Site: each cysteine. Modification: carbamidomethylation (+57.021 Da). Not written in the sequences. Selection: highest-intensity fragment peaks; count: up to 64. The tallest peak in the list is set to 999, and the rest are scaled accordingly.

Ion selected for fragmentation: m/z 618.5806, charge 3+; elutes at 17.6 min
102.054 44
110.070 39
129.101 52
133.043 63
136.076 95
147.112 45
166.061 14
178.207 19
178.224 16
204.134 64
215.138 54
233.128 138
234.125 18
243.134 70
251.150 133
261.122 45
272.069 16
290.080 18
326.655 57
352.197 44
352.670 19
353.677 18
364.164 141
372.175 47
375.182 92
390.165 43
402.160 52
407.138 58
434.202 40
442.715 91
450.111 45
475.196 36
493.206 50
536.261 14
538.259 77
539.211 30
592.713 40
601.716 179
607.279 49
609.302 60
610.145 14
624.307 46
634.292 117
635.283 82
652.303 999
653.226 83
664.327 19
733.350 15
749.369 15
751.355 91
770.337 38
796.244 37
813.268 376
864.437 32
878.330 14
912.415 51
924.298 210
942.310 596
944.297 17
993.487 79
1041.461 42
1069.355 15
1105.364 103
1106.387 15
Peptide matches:
#1 IHTGENPYECCECGK (0.99)
Precursor mass error: +1.1 ppm; Share of listed intensity explained: 81%; Residues the ladder does not order: I1-H2, G4-E5
Peak assignments: 102.054 = immonium E, 110.070 = immonium H, 129.101 = y1-H2O, 133.043 = immonium C(cam), 136.076 = immonium Y, 147.112 = y1, 204.134 = y2, 233.128 = int PY-CO, 251.150 = b2, 261.122 = int PY, 272.069 = int EC-H2O, 290.080 = int EC, 326.655 = b6(2+), 352.197 = b3, 364.164 = y3, 375.182 = b7(2+), 390.165 = int PYE, 402.160 = int TGEN, 407.138 = y6(2+), 450.111 = int ECC, 475.196 = y4-H2O, 493.206 = y4, 538.259 = b5, 592.713 = y9-H2O(2+), 601.716 = y9(2+), 610.145 = int CCEC, 624.307 = a6, 634.292 = b6-H2O, 635.283 = b6-NH3, 652.303 = b6, 796.244 = y6-NH3, 813.268 = y6, 912.415 = b8, 924.298 = y7-H2O, 942.310 = y7, 1041.461 = b9, 1105.364 = y8

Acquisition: Synthetic tryptic peptides representing human proteins were made in pools of about 1,000 peptides and measured by LC-MS/MS. Runs differ by peptide pool and by fragmentation method (HCD, CID, ETD, EThCD), to build a spectral library for deep-learning spectrum prediction. Experimental condition: run type: standard; material: synthetic tryptic peptide pool. Data were collected with HCD fragmentation on Orbitrap Fusion ETD. The peptides are synthetic standards.